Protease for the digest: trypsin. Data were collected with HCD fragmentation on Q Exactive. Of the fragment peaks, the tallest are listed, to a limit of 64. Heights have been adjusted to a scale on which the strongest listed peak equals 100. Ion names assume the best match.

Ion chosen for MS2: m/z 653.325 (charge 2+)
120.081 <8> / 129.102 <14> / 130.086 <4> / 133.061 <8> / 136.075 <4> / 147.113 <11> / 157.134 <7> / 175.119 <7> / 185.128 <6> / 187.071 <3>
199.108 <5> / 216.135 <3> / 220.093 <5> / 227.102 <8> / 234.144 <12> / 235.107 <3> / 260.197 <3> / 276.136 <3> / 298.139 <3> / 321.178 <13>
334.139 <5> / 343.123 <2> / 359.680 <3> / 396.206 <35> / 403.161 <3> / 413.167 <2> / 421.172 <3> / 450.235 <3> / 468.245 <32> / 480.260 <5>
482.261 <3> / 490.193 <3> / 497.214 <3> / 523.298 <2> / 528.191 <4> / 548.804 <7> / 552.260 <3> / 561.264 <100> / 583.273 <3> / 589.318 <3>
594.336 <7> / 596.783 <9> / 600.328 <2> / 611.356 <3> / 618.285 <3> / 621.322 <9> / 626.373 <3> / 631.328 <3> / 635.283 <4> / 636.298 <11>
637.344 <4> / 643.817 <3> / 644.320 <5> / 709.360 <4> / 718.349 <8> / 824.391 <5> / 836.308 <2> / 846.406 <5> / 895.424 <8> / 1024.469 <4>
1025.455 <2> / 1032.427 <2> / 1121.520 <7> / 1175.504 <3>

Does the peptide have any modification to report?
No, none to report.

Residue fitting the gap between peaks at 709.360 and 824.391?
Measured gap 115.031 versus residue mass 115.027: a match to aspartate (D).

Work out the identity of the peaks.
147.113,y1
523.298,y4
594.336,y5
709.360,y6
824.391,y7
895.424,y8
1024.469,y9
1121.520,y10
561.264,y10++
596.783,y11++
185.128,b2
482.261,b5
129.102,y1-H2O
130.086,y1-NH3
552.260,y10-H2O++
157.134,a2
644.320,precursor-H2O++
187.071,int(AD)
199.108,int(PE-CO)
227.102,int(PE)
298.139,int(APE)
413.167,int(PEAD)
528.191,int(PEADD)
136.075,imm Y

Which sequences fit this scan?
LAPEADDAGYRK - 99%

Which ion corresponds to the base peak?
m/z 561.264 represents y10++, namely the last 10 residues (PEADDAGYRK), charge 2+.